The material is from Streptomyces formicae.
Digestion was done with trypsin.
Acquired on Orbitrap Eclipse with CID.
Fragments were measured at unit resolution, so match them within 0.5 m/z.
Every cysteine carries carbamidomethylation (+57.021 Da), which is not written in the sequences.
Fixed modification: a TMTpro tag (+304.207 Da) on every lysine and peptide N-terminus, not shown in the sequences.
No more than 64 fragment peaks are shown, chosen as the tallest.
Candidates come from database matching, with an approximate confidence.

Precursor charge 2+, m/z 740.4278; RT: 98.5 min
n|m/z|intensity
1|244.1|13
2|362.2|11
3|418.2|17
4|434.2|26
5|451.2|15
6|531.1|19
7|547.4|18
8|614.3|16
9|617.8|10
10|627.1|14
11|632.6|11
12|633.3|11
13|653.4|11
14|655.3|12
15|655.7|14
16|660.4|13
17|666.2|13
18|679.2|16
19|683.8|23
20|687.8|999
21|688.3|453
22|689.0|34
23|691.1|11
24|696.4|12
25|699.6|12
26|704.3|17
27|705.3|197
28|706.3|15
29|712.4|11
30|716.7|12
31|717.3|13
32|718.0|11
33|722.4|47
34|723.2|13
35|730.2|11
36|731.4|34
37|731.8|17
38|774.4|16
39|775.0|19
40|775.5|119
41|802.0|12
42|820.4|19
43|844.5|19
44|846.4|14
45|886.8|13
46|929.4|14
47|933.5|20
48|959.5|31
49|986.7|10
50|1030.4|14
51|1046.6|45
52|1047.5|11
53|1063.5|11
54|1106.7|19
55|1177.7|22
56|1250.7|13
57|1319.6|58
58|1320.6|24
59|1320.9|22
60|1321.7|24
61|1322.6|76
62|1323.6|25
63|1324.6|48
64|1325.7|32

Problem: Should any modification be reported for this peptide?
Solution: Modifications to report: none.

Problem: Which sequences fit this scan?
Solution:
1. ELLDALFAQR (almost certain)

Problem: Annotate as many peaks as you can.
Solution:
m/z 434.2: b1
m/z 688.3: y6-NH3
m/z 705.3: y6
m/z 706.3: y6 13C
m/z 731.4: parent-H2O++
m/z 775.5: b4
m/z 933.5: y8
m/z 959.5: b6
m/z 1046.6: y9
m/z 1047.5: y9 13C
m/z 1177.7: b8